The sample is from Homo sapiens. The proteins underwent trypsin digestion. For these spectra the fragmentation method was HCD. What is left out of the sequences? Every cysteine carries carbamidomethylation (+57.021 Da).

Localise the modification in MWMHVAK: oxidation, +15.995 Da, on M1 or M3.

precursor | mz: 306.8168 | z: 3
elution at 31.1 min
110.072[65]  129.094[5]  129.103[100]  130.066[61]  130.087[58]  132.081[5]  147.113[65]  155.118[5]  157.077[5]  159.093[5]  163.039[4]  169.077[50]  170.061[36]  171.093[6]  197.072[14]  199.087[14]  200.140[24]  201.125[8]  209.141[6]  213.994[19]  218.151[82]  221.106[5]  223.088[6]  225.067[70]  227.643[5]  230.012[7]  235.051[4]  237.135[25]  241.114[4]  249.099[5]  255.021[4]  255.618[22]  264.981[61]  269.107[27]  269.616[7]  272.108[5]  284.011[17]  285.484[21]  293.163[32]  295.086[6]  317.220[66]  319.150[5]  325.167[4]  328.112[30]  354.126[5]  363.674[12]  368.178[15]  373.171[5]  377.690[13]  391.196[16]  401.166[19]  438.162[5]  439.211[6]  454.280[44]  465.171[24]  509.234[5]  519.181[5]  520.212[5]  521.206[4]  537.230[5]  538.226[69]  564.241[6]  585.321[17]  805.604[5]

Site: M1. Peptide: M[Oxidation]WMHVAK. Judged by y5++ at 293.163 and y5 at 585.321, the fit is to M1 and not to M3.

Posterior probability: 99%
Peak annotations: 110.072 -> imm(H); 129.103 -> y1-H2O; 130.087 -> y1-NH3; 147.113 -> y1; 159.093 -> imm(W); 200.140 -> y2-H2O; 201.125 -> y2-NH3; 218.151 -> y2; 227.643 -> y4++; 285.484 -> p-CH4SO+++; 293.163 -> y5++; 317.220 -> y3; 368.178 -> internal MHV; 377.690 -> y6-NH3++; 401.166 -> b3-CH4SO; 439.211 -> internal MHVA; 454.280 -> y4; 538.226 -> b4-CH4SO; 585.321 -> y5